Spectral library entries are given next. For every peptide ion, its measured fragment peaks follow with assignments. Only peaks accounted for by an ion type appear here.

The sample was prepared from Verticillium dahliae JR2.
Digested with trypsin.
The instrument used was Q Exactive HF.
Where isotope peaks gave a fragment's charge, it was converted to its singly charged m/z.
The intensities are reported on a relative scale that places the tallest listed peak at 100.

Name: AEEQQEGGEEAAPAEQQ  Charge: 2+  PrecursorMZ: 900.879
129.066 4 y1-H2O
130.050 9 y1-NH3
141.103 5 AP-CO internal
147.076 17 y1
169.097 14 AP internal
173.093 1 a2
201.087 10 b2
257.125 26 y2-H2O
258.108 37 y2-NH3
275.135 15 y2
298.140 19 PAE internal
312.119 1 b3-H2O
315.130 1 QEG internal
329.146 6 AEQ internal
330.130 5 b3
373.135 2 EGGE internal
386.164 8 y3-H2O
387.152 6 y3-NH3
404.179 2 y3
426.200 27 PAEQ internal
440.173 2 b4-H2O
458.187 8 b4
475.216 6 y4
515.210 4 EEQQ internal
554.259 7 y5-H2O
555.246 12 y5-NH3
568.237 1 b5-H2O
569.227 1 b5-NH3
572.269 100 y5
586.247 10 b5
643.304 16 y6
697.283 4 b6-H2O
698.262 1 b6-NH3
714.345 1 y7
715.287 9 b6
772.321 2 b7
812.315 1 b8-NH3
829.341 4 b8
940.371 4 b9-H2O
958.368 6 b9
1069.416 4 b10-H2O
1070.380 1 b10-NH3
1087.419 4 b10
1140.445 1 b11-H2O
1141.426 2 b11-NH3
1158.446 4 b11
1211.477 7 b12-H2O
1229.498 9 b12
Posterior probability: 99%

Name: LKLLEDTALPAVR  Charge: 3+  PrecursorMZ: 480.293
102.056 1 E immonium
141.103 3 PA-CO internal
157.134 2 AL-CO internal
158.092 3 y1-NH3
169.097 7 PA internal
175.120 14 y1
185.129 1 AL internal
199.181 2 LL-CO internal
221.643 17 y4 2+
227.175 1 LL internal
242.185 3 b2
257.160 4 y2-NH3
268.166 3 PAV internal
274.187 3 y2
282.181 5 ALP internal
328.199 1 y3-NH3
345.225 13 y3
355.271 2 b3
407.240 1 b7 2+
425.251 7 y4-NH3
442.278 100 y4
471.245 1 LLED internal
555.363 12 y5
597.404 1 b5
626.397 4 y6
712.424 3 b6
795.461 4 b7-H2O
813.478 2 b7
866.491 5 b8-H2O
884.507 12 b8
Posterior probability: 98%